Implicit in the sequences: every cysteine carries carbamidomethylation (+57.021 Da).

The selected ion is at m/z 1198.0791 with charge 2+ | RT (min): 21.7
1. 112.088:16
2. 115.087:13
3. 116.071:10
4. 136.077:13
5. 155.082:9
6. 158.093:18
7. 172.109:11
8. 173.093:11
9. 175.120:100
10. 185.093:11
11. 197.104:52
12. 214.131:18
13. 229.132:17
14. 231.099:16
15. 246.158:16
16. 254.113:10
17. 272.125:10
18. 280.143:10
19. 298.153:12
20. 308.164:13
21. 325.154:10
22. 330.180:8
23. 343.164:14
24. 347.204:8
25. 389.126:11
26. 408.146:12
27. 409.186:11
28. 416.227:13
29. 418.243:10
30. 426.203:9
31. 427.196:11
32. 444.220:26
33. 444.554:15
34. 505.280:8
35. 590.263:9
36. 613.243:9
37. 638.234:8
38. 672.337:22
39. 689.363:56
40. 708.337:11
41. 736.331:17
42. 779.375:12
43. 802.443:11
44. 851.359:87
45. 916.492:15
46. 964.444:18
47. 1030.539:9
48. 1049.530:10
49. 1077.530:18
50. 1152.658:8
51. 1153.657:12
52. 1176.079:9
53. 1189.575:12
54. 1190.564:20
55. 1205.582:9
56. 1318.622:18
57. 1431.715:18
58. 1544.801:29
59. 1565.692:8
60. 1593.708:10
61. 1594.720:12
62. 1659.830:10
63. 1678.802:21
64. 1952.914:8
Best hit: GRTEYEDILQCNNLPSSATAR (confidence 99%)
Modifications: only the fixed ones
Formula: C98H159N31O37S
Theoretical neutral mass: 2394.1234 Da
Precursor error: +8.5 ppm
Explained intensity: 81%
Backbone bonds with an ion: 16 of 20
Matched peaks: 175.120 y1; 246.158 y2; 347.204 y3; 418.243 y4; 505.280 y5; 689.363 y7; 802.443 y8; 916.492 y9; 1030.539 y10; 1190.564 y11; 1318.622 y12; 1431.715 y13; 1544.801 y14; 1659.830 y15; 214.131 b2; 444.220 b4; 736.331 b6; 851.359 b7; 964.444 b8; 1077.530 b9; 1205.582 b10; 1593.708 b13; 158.093 y1-NH3; 229.132 y2-NH3; 330.180 y3-NH3; 672.337 y7-NH3; 197.104 b2-NH3; 298.153 b3-NH3; 427.196 b4-NH3; 590.263 b5-NH3; 416.227 a4; 708.337 a6; 1049.530 a9; 1189.575 prec-NH3(2+); 155.082 int. AT-H2O; 173.093 int. AT; 185.093 int. PS; 231.099 int. TE; 272.125 int. PSS; 343.164 int. PSSA; 389.126 int. CNN; 408.146 int. YED; 112.088 imm. R-NH3; 136.077 imm. Y; 1594.720 b13 iso1

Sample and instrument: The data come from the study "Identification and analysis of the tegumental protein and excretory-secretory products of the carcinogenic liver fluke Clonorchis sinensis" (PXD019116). Organisms in this study: Rattus norvegicus and Clonorchis sinensis. Sample conditions: time: adult stage. Digestion enzyme: trypsin. The data come from LTQ Orbitrap Elite.